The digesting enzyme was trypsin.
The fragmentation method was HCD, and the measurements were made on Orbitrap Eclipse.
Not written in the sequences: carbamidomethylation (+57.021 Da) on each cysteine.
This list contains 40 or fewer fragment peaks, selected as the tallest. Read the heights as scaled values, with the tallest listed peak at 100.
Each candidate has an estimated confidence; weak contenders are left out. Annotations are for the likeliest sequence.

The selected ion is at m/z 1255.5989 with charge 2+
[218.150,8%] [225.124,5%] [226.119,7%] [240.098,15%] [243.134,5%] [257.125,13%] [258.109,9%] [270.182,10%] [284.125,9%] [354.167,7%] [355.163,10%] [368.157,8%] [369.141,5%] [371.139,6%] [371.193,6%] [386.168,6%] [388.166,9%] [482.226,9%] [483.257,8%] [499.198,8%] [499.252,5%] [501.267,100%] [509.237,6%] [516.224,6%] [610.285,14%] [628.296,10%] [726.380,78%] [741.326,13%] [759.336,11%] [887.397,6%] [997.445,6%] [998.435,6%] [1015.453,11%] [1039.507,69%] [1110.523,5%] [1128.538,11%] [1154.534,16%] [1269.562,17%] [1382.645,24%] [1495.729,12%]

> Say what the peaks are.
218.150 is y2+, 501.267 is y5+, 726.380 is y7+, 1039.507 is y10+, 1154.534 is y11+, 1269.562 is y12+, 1382.645 is y13+, 1495.729 is y14+, 243.134 is b2+, 628.296 is b5+, 759.336 is b6+, 887.397 is b7+, 1015.453 is b8+, 1128.538 is b9+, 483.257 is y5-H2O+, 225.124 is b2-H2O+, 354.167 is b3-H2O+, 482.226 is b4-H2O+, 610.285 is b5-H2O+, 741.326 is b6-H2O+, 997.445 is b8-H2O+, 998.435 is b8-NH3+, 1110.523 is b9-H2O+, 226.119 is internal PQ, 240.098 is internal EQ-H2O, 257.125 is internal QQ, 258.109 is internal EQ, 284.125 is internal PGE, 355.163 is internal EPQ, 368.157 is internal EQQ-H2O, 371.193 is internal LEQ, 386.168 is internal EQQ, 388.166 is internal QQM, 499.252 is internal LEQQ, 509.237 is internal PQPGE, 516.224 is internal QQMQ

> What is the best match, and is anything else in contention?
ELEQQMQQILDDPSEPQPGEAK
Chance of being right: 99%
Other contenders: nothing close

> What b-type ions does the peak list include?
b2, b5, b6, b7, b8 and b9.